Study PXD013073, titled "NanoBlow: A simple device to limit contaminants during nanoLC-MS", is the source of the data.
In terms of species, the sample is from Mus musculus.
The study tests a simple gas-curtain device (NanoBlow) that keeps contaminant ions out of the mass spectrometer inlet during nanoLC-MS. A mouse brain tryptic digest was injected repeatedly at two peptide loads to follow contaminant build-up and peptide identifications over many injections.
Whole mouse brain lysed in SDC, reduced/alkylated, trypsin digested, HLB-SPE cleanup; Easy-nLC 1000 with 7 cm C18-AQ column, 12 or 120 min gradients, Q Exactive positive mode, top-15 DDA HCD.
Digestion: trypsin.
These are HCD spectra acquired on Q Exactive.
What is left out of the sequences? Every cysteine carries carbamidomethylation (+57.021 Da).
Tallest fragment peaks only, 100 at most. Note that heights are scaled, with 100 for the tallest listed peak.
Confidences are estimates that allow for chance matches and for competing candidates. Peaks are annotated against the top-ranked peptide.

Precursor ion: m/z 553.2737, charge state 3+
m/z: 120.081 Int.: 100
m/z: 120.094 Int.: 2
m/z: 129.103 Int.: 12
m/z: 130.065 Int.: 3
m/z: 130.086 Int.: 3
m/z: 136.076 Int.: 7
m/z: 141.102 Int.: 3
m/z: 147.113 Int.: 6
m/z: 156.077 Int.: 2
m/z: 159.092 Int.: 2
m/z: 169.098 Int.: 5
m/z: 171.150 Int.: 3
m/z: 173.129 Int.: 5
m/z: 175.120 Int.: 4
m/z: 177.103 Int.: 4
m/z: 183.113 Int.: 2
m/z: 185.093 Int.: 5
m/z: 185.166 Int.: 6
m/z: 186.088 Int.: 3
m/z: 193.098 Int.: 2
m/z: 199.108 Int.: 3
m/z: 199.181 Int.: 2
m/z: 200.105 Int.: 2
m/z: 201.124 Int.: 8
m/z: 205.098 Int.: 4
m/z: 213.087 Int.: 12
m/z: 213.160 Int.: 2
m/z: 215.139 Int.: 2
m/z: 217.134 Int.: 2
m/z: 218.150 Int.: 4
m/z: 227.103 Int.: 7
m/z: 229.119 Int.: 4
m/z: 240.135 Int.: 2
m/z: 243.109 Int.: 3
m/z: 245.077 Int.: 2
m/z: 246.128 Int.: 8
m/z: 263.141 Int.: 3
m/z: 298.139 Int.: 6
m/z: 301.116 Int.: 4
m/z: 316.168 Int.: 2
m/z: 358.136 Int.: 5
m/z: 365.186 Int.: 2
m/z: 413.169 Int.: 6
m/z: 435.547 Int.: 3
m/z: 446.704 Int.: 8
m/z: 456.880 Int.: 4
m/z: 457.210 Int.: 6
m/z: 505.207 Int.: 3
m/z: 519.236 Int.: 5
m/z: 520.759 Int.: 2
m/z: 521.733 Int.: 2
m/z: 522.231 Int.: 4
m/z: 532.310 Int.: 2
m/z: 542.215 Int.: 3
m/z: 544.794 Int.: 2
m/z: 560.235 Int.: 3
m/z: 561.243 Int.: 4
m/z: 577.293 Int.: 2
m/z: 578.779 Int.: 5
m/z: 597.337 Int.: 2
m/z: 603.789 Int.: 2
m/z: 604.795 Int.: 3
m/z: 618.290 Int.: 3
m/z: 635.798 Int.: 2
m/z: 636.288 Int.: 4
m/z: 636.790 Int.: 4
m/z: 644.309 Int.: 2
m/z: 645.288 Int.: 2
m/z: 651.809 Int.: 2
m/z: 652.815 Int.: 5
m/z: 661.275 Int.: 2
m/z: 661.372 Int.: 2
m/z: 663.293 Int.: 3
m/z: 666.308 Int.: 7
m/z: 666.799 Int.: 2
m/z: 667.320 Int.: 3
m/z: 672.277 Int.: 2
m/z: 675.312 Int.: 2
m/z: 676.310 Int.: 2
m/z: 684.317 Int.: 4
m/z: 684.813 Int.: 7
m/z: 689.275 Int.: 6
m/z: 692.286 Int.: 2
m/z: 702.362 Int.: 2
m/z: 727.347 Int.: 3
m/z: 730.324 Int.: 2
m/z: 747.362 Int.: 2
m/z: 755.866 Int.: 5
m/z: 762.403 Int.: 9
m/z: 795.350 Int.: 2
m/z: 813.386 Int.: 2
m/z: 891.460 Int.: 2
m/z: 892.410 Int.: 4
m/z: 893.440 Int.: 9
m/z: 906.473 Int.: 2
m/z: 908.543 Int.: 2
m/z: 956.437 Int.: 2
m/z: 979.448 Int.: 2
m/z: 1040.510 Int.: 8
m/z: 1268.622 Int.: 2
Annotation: 147.113 is y1 +K | 532.310 is y4 +EQK | 762.403 is y6 +TE | 893.440 is y7 +M | 1040.510 is y8 +F | 520.759 is y8 2+ | 1268.622 is y10 +DI | 755.866 is y13 2+ +GGQ | 205.098 is b2 +FG | 505.207 is b5 +GQD | 618.290 is b6 +I | 129.103 is y1-H2O | 130.086 is y1-NH3 | 177.103 is a2 | 243.109 is internal GGQ | 301.116 is internal GQD | 358.136 is internal GGQD | 120.081 is Imm-F
Best match: FGGQDIFMTEEQKK
Conf.: near certain, 99%
Modifications: none
Molecular formula: C73H112N18O24S
Calculated mass: 1656.7818 Da
Precursor error: +10.6 ppm
Intensity explained: 40%
Residues whose order the peaks leave open: G3-Q4, T9-E10, E11-K13